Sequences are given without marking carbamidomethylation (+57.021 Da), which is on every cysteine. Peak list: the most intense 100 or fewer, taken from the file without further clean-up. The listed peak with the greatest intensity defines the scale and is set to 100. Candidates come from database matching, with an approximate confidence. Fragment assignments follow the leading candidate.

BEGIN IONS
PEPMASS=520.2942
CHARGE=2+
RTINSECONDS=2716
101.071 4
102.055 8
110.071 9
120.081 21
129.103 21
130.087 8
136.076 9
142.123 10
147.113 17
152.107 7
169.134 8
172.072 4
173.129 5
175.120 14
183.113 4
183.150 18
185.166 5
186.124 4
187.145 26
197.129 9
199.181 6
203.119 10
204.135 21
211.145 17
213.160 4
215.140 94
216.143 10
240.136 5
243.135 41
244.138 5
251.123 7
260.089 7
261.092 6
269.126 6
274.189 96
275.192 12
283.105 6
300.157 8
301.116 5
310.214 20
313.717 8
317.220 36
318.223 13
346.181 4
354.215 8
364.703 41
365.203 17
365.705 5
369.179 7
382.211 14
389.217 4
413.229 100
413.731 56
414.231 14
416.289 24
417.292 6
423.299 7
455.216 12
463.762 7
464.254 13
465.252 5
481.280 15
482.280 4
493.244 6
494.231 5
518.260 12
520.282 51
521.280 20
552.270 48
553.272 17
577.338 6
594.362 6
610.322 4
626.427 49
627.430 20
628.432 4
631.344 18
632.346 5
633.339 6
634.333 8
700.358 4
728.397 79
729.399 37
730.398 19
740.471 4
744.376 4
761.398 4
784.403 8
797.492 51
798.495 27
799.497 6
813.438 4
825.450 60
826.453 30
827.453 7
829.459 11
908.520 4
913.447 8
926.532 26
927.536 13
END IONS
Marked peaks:
y1 +R	175.120
y2 +V	274.189
y3 +D	389.217
y4 +E	518.260
y5 +L	631.344
y6 +P	728.397
y6++	364.703
y7 +P	825.450
y7++	413.229
b2 +LT	215.140
y4-NH3++	251.123
b2-H2O	197.129
a2	187.145
PL-CO internal	183.150
PL internal	211.145
PLED internal	455.216
PPLED internal	552.270
immonium E	102.055
b2 isotope	216.143
y2 isotope	275.192
y6++ isotope	365.203
y6++ 2nd isotope	365.705
y7++ isotope	413.731
y7++ 2nd isotope	414.231
PPLED internal isotope	553.272
y5 isotope	632.346
y6 isotope	729.399
y6 2nd isotope	730.398
y7 isotope	826.453
y7 2nd isotope	827.453
Likeliest peptide: LTPPLEDVR - 0.99
Modifications: none | Explained intensity: 52% | Protein match: Epoxide hydrolase (EPHX1, A0A6J2EJC1) | Location: 72-80 | Species: Zalophus californianus
Probable co-eluting peptide: LEGNPIVLGK (2+, m/z 520.31): y1 147.113, y2 204.135, b2 243.135, b3 300.157, y3 317.220, y4 416.289, y6 626.427, y7 740.471, y8 797.492, y9 926.532

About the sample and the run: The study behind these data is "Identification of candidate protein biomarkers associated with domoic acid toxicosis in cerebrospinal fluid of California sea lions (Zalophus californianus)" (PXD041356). Taxon: Zalophus californianus. Sample details: material: cerebrospinal fluid; setting: stranded animals in rehabilitation, collected post-mortem. Proteolysis was carried out with trypsin. Instrument = Orbitrap Fusion Lumos.